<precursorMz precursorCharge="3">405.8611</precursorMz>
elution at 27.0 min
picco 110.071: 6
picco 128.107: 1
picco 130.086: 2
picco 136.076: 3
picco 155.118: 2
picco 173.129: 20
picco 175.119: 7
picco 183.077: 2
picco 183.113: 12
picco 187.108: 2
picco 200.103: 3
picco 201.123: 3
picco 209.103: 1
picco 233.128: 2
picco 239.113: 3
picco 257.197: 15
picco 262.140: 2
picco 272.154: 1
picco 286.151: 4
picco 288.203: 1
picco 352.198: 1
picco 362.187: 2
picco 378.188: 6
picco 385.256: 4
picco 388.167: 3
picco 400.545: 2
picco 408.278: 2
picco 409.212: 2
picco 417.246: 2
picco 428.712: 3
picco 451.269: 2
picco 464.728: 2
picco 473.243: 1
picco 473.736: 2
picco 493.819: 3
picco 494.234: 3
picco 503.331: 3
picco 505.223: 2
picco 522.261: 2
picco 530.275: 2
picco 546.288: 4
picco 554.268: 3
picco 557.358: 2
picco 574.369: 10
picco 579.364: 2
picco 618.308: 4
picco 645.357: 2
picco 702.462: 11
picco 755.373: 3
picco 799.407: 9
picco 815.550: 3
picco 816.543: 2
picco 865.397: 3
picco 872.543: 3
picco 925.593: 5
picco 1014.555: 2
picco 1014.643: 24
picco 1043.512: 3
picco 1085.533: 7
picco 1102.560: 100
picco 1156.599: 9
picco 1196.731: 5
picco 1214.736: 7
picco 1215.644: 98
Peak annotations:
110.07,H immonium
130.09,y1-NH3+
201.12,a2+
262.14,y2+
378.19,y6++
428.71,y7++
494.23,y8++
505.22,y4+
618.31,y5+
755.37,y6+
Top hit: EVMTHINEDK - 90%
PTMs: none
Formula: C50H82N14O19S
Mass error: +1.1 ppm
Share of listed intensity explained: 7%
Protein: Protein ECT2 (ECT2, Q9H8V3)
Residues: 633-642
Residues the ladder does not order: E1-V2, N7-E8, D9-K10
Probable second peptide in the scan: TVAQIKATVKR (3+, m/z 405.59): y1+ 175.12, y4+ 503.33, y5+ 574.37, y6+ 702.46, y7+ 815.55, y9+ 1014.64

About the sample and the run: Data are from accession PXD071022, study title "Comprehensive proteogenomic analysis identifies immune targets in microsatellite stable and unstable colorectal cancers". Taxon: Homo sapiens. Take into account that no protease digestion was applied to these peptides. Acquired on Orbitrap Ascend.